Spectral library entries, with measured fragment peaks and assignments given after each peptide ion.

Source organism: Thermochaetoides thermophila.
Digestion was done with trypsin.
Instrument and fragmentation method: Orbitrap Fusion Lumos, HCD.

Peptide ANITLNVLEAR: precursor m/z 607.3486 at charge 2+
186.0873|61.13 = b2
187.1441|4.21 = IT-CO internal
200.1389|2.99 = NI-CO internal
215.1389|7.93 = IT internal
228.1334|2.82 = NI internal
246.1559|14.09 = y2
254.1498|5.32
271.1762|4.24 = a3
299.1716|7.57 = b3
311.1726|2.27 = NIT-H2O internal
329.1813|2.20 = NIT internal
355.1984|2.32
365.1822|5.48
375.1989|9.70 = y3
382.2086|9.77 = b4-H2O
383.1933|8.14 = b4-NH3
400.2194|8.95 = b4
428.2512|1.72 = TLNV internal
488.2827|21.18 = y4
495.2930|3.14 = b5-H2O
551.3303|3.36
552.3329|4.64
587.3507|11.44 = y5
589.8293|2.25
592.3126|1.90
677.2964|1.74
680.1897|1.93
684.3650|2.86 = y6-NH3
701.3939|51.22 = y6
712.3612|3.06
743.0563|1.71
797.4462|1.70 = y7-NH3
814.4771|54.64 = y7
871.5091|2.67
897.5128|2.00 = y8-H2O
898.5023|1.81 = y8-NH3
915.5244|100.00 = y8
1011.6766|1.78
1028.6089|19.74 = y9
1153.6222|3.92
How sure: very high

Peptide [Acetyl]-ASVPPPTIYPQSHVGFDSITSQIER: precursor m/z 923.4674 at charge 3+
183.0762|6.67 = b2-H2O
195.1126|7.25 = PP internal
201.0867|12.13 = b2
254.1497|11.20
272.1602|7.41 = a3
282.1446|23.43 = b3-H2O
300.1553|11.47 = b3
399.1512|7.29
506.2974|6.88 = PPPTI internal
511.2582|6.21
545.7878|5.48
550.7797|4.68
559.7847|8.41
572.3082|7.36 = PPTIY internal
609.3184|4.97
632.3354|5.00 = y5
669.3602|9.89 = PPPTIY internal
733.3837|9.90 = y6
759.3836|12.87
791.4001|37.84
823.7511|37.13 = y22 3+
900.9468|19.51 = y16 2+
933.4992|22.61 = y8
982.4810|12.39 = y17 2+
1039.5214|5.63
1048.5264|10.29 = y9
1089.5441|4.51 = y19 2+
1138.0698|26.37 = y20 2+
1138.5712|42.92 = y20 2+ isotope
1186.5961|39.36 = y21 2+
1195.5959|6.28 = y10
1226.6154|5.60 = y22-NH3 2+
1233.6827|7.57
1235.1223|49.54 = y22 2+
1235.6240|100.00 = y22 2+ isotope
1252.6149|47.88 = y11
1351.6830|14.11 = y12
1488.7412|4.87 = y13
1800.8849|18.21 = y16
1963.9496|4.74 = y17
How sure: very high